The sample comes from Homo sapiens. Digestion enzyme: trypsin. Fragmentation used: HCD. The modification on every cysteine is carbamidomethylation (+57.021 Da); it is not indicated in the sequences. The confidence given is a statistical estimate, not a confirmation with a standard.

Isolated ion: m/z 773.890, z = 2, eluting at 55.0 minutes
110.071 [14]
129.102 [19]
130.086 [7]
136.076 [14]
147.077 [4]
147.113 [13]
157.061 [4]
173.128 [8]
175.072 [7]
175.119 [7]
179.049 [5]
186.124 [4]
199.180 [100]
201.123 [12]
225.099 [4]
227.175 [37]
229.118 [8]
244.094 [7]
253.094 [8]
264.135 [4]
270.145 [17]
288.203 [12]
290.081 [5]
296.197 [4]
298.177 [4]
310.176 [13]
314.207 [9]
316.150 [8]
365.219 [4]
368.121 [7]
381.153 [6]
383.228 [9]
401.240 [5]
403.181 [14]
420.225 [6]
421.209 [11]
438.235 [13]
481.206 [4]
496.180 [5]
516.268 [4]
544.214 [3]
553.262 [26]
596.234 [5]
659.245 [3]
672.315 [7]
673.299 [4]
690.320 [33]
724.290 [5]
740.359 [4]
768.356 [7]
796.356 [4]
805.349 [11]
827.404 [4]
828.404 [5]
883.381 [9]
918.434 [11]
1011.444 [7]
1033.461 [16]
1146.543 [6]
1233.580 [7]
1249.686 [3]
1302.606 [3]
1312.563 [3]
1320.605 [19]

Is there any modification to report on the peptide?
Affirmative: deamidation on N10.

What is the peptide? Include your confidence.
LLSSLDIDHN(+0.98)QYK
Est. probability: 99%

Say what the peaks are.
110.071	imm. H
129.102	y1-H2O
130.086	y1-NH3
136.076	imm. Y
147.077	SS-CO internal
147.113	y1
157.061	SS-H2O internal
173.128	LS-CO internal
175.072	SS internal
199.180	a2
201.123	LS internal
225.099	DH-CO internal
227.175	b2
229.118	LD internal
244.094	N(+0.98)Q internal
253.094	DH internal
296.197	b3-H2O
310.176	y2
314.207	b3
316.150	SLD internal
368.121	DHN(+0.98) internal
381.153	HN(+0.98)Q internal
383.228	b4-H2O
401.240	b4
403.181	y6^2
420.225	y3-H2O
421.209	y3-NH3
438.235	y3
481.206	DIDH internal
496.180	DHN(+0.98)Q internal
544.214	HN(+0.98)QY internal
553.262	y4
673.299	y5-NH3
690.320	y5
805.349	y6
918.434	y7
1033.461	y8
1146.543	y9
1233.580	y10
1302.606	y11-H2O
1320.605	y11

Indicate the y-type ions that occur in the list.
y1, y2, y3, y4, y5, y6, y7, y8, y9, y10 and y11.

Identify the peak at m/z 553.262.
You are looking at y4 at m/z 553.262, which corresponds to the last 4 residues (NQYK), charge 1+.

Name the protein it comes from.
Myosin-6 (MYH6, P13533), residues 747 to 759 (not unique: other genes encoding it, 1).